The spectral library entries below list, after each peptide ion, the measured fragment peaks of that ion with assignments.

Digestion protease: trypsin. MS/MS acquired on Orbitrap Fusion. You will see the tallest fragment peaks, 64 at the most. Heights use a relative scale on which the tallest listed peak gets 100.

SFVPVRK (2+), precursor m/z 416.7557
<peaks>
101.071 ... 1.5
102.055 ... 2.1
110.071 ... 2.7
120.081 ... 3.9 "imm F"
129.102 ... 8.4 "y1-H2O"
130.086 ... 2.7 "y1-NH3"
131.081 ... 11.8
136.075 ... 5.1
140.070 ... 3.6
147.112 ... 4.0 "y1"
159.076 ... 3.4
169.060 ... 1.6
169.133 ... 1.7 "internal VP-CO"
173.128 ... 1.7
175.119 ... 12.1
183.149 ... 4.8
185.092 ... 4.4
197.128 ... 2.0 "internal VP"
201.123 ... 1.5
203.102 ... 3.1
207.112 ... 73.3 "a2"
211.144 ... 1.7
213.087 ... 4.5
219.149 ... 2.2
221.103 ... 9.6
226.118 ... 1.8
235.107 ... 61.7 "b2"
237.134 ... 1.7
248.114 ... 1.5
249.098 ... 1.7
250.171 ... 12.8 "y4²⁺"
288.202 ... 5.4
289.154 ... 1.7
290.146 ... 1.5
292.163 ... 1.7
298.135 ... 1.6
299.705 ... 7.1 "y5²⁺"
301.168 ... 20.4
334.176 ... 3.2 "b3"
336.203 ... 2.3
353.229 ... 3.9 "internal PVR"
371.240 ... 22.0
379.237 ... 1.8
391.193 ... 10.9
402.282 ... 2.4 "y3"
445.284 ... 1.6
447.229 ... 1.6
452.298 ... 1.8 "internal VPVR"
455.233 ... 2.2
460.908 ... 3.0
461.242 ... 2.3
470.307 ... 6.0
482.309 ... 3.5 "y4-NH3"
487.286 ... 2.6
499.334 ... 100.0 "y4"
504.277 ... 6.9
530.340 ... 2.6
535.769 ... 2.1
598.401 ... 27.0 "y5"
601.329 ... 11.5
624.240 ... 1.7
627.354 ... 1.8
644.382 ... 3.4
757.461 ... 1.8
</peaks>
Probability correct: 0.95

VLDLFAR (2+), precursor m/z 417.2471
<peaks>
102.055 ... 1.2
120.081 ... 4.8 "imm F"
129.102 ... 1.4
130.087 ... 1.2
136.076 ... 1.4
158.092 ... 1.8 "y1-NH3"
173.450 ... 10.1
175.119 ... 11.6 "y1"
185.165 ... 63.4 "a2"
187.107 ... 3.1
201.123 ... 5.2 "internal LD-CO"
213.159 ... 13.6 "b2"
219.114 ... 1.2 "internal FA"
229.120 ... 4.8 "internal LD"
246.155 ... 2.5 "y2"
328.186 ... 6.1 "b3"
342.202 ... 1.4 "internal LDL"
376.193 ... 8.0 "y3-NH3"
379.210 ... 2.2
393.225 ... 12.2 "y3"
398.098 ... 1.1
436.232 ... 3.3
482.120 ... 1.1
482.310 ... 1.4
506.308 ... 32.1 "y4"
528.944 ... 1.0
545.249 ... 1.0
551.259 ... 2.8
575.322 ... 1.1
603.328 ... 1.8 "y5-H2O"
604.309 ... 3.5 "y5-NH3"
621.334 ... 100.0 "y5"
734.416 ... 23.9 "y6"
</peaks>
Probability correct: 0.99